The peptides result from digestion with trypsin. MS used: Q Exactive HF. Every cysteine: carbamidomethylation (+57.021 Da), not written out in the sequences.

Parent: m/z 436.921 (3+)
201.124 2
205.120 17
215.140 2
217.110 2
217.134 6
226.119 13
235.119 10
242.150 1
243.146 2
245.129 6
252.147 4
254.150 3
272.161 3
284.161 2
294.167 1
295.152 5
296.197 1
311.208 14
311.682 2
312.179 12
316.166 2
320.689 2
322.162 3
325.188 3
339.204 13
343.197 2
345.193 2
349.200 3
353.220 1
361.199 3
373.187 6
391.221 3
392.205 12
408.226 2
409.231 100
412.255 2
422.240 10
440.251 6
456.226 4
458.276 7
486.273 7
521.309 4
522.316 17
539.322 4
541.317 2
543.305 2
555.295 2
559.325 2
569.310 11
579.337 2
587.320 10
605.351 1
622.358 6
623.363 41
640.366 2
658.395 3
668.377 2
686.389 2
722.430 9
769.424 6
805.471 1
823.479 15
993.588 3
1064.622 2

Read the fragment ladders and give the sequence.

The precursor appears at m/z 436.921 with charge 3+; its neutral mass is 1307.741 Da.

y series, read from the C-terminus, starting from water plus a proton (19.018):
y2 312.179: +293.161 = a mass that would fit H + R
y3 409.231: +97.052 = P
y4 522.316: +113.085 = L/I
y5 623.363: +101.047 = T
y6 722.430: +99.067 = V
y7 823.479: +101.049 = T
y9 993.588: +170.109 = a mass that would fit A + V, or G + L/I
y10 1064.622: +71.034 = A
Remainder from the last y ion to MH+: 244.13 = a mass that would fit F + P, or L/I + M

Reading from the N-terminal end, the b series starts at a proton (1.007):
b2 245.129: +244.122 = a mass that would fit F + P, or L/I + M
b3 316.166: +71.037 = A
b4 373.187: +57.021 = G
b5 486.273: +113.086 = L/I
b6 587.320: +101.047 = T
b7 686.389: +99.069 = V

That gives {244.122}AGLTVTLP{293.161}; these steps do not settle the rest. Any L could be I.

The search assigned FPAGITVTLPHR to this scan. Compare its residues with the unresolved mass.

244.122 = FP (calculated 244.121)
293.161 = HR (calculated 293.160)
Its calculated mass is 1307.735 Da, and the precursor gives 1307.741.

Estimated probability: 0.98
Annotated peaks: int(TV) = 201.124; y3++ = 205.120; int(IT) = 215.140; a2 = 217.134; int(PAG) = 226.119; int(PH) = 235.119; int(AGI) = 242.150; b2 = 245.129; int(GIT-H2O) = 254.150; int(GIT) = 272.161; y2-H2O = 294.167; y2-NH3 = 295.152; y2 = 312.179; b3 = 316.166; int(PAGI) = 339.204; int(AGIT) = 343.197; a4 = 345.193; b4 = 373.187; y3-H2O = 391.221; y3-NH3 = 392.205; y3 = 409.231; int(PAGIT) = 440.251; a5 = 458.276; b5 = 486.273; y4 = 522.316; int(PAGITV) = 539.322; a6 = 559.325; b6-H2O = 569.310; b6 = 587.320; y5-H2O = 605.351; y5 = 623.363; a7 = 658.395; b7-H2O = 668.377; b7 = 686.389; y6 = 722.430; b8-H2O = 769.424; y7-H2O = 805.471; y7 = 823.479; y9 = 993.588; y10 = 1064.622